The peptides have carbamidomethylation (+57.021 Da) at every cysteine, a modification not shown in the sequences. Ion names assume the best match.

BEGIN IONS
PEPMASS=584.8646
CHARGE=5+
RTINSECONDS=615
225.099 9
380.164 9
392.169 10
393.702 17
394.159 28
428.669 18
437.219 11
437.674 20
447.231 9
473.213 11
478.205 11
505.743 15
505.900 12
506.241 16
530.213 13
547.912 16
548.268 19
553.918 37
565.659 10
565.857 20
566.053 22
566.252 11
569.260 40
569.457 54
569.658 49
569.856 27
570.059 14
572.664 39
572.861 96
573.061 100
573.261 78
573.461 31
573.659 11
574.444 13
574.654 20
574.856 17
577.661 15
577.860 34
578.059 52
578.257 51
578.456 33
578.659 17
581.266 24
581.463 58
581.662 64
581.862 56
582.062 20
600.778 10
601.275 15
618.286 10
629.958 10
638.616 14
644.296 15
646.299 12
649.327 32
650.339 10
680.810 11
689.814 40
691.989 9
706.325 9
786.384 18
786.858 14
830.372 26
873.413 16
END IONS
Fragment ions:
b4-H2O: 392.169
y7²⁺: 393.702
b7-NH3²⁺: 394.159
y8²⁺: 437.219
b8-NH3²⁺: 437.674
y4: 447.231
y9²⁺: 505.743
y14³⁺: 505.900
y9²⁺ iso1: 506.241
b5-NH3: 530.213
y16³⁺: 553.918
precursor-H2O⁵⁺: 581.266
precursor-NH3⁵⁺: 581.463
precursor-NH3⁵⁺ iso1: 581.662
precursor-NH3⁵⁺ iso2: 581.862
precursor-NH3⁵⁺ iso3: 582.062
y18³⁺: 644.296
y12²⁺: 646.299
y6: 649.327
y13-H2O²⁺: 680.810
y13²⁺: 689.814
y20³⁺: 706.325
y7: 786.384
y15²⁺: 786.858
y16²⁺: 830.372
y8: 873.413
Plausible peptides:
1. QGSHHEQSVDRSGHSGSHHSHTTSQGR | 0.99
Modified residues: none
Molecular formula: C114H174N48O44
Calculated monoisotopic mass: 2919.2854 Da
Precursor error: +0.4 ppm
Intensity explained: 37%
Backbone bonds with an ion: 12 of 26
Species: Homo sapiens
Neutral mass: 2919.287 Da
Order taken from the database: Q1-Q7, S8-V9, D10-R11, G16-H18, S24-R27

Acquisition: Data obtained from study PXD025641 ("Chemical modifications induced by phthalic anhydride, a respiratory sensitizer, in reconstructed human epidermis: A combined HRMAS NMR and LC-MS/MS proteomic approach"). Sample from Homo sapiens. The study examines how the respiratory sensitizer phthalic anhydride chemically modifies proteins in a reconstructed human epidermis model. Epidermis samples topically exposed to 13C-labelled phthalic anhydride were analysed by shotgun proteomics to find haptenated residues, alongside a control sample. The sample: material: reconstructed human epidermis. Proteins were digested with trypsin. Run on Q Exactive HF.